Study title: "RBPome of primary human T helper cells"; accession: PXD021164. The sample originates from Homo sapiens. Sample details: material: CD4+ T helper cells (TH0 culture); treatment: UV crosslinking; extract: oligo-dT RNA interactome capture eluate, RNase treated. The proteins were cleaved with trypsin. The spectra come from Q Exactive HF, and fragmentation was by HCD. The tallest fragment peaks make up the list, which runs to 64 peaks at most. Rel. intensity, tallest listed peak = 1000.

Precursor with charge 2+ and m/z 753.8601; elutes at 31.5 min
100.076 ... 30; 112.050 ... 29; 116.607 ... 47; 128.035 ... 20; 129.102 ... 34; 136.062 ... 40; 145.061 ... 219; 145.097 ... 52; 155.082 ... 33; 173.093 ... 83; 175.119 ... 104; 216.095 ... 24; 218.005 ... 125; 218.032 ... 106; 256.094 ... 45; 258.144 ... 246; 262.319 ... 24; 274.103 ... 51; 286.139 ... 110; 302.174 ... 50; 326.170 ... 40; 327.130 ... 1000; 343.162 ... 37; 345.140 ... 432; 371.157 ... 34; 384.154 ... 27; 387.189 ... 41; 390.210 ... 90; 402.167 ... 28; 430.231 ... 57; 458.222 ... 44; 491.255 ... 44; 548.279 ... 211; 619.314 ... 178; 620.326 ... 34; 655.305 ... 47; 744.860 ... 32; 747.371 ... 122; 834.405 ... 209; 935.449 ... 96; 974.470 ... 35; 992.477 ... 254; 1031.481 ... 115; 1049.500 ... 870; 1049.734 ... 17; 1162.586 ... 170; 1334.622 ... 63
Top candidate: ATD(cam)LGGTSQAGTSQR [90%]
Calculated monoisotopic mass: 1505.7070 Da
Matched intensity: 84%
Bond coverage: 12 of 14
Organism: Homo sapiens
Precursor neutral mass: 1505.706 Da
Order not fixed by the main ion series: A1-T2, S13-Q14
Peak annotations: 175.119 [y(1)], 390.210 [y(3)], 491.255 [y(4)], 548.279 [y(5)], 619.314 [y(6)], 747.371 [y(7)], 834.405 [y(8)], 935.449 [y(9)], 992.477 [y(10)], 1049.500 [y(11)], 1162.586 [y(12)], 1334.622 [y(13)], 173.093 [b(2)], 345.140 [b(3)], 458.222 [b(4)], 974.470 [y(10)-18], 1031.481 [y(11)-18], 155.082 [b(2)-18], 327.130 [b(3)-18], 655.305 [b(7)-18], 145.097 [a(2)], 430.231 [a(4)], 744.860 [parent-18(2+)], 256.094 [int(TD(cam)-18)], 258.144 [int(D(cam)L-28)], 274.103 [int(TD(cam))], 286.139 [int(D(cam)L)], 343.162 [int(D(cam)LG)], 387.189 [int(TD(cam)L)]